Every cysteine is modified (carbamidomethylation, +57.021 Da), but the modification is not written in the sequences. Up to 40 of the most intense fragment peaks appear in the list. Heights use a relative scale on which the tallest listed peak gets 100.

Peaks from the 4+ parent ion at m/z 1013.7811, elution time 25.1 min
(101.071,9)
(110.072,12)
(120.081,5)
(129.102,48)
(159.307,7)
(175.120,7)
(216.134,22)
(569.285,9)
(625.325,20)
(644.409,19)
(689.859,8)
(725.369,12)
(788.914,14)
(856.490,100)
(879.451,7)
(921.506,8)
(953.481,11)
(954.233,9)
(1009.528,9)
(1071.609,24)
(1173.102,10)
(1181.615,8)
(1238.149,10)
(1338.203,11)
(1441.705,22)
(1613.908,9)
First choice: KLHEEEIQELQAQIQEQHVQIDVDVSKPDLTAALR at M+1
Chance of being right: 20%
Runners-up: KLHEEEIQELQAQIQEQ(+0.98)HVQIDVDVSKPDLTAALR, probability 10%; KLHEEEIQELQAQIQEQHVQ(+0.98)IDVDVSKPDLTAALR, probability 10%; KLHEEEIQELQAQIQ(+0.98)EQHVQIDVDVSKPDLTAALR, probability 5%
Neutral mass: 4051.095 Da (M+1 peak)
Ion assignments for the first candidate:
ion	m/z
Q immonium	101.071
H immonium	110.072
y1	175.120
internal SK	216.134
b10^2+	625.325
y6	644.409
b13^2+	788.914
y8	856.490
b7	879.451
y10	1071.609
y21-NH3^2+	1173.102
y21^2+	1181.615
y22^2+	1238.149

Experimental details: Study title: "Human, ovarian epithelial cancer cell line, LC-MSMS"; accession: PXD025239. Source organism: Homo sapiens. Conditions of this sample: strain: HeyA8; material: cells; genotype: parental (endogenous ECM1); treatment: conditioned medium from ECM1a mutant cells; extract: anti-HA co-IP, membrane fraction. Peptides were generated by digestion with trypsin. Spectra from Q Exactive, fragmentation method HCD.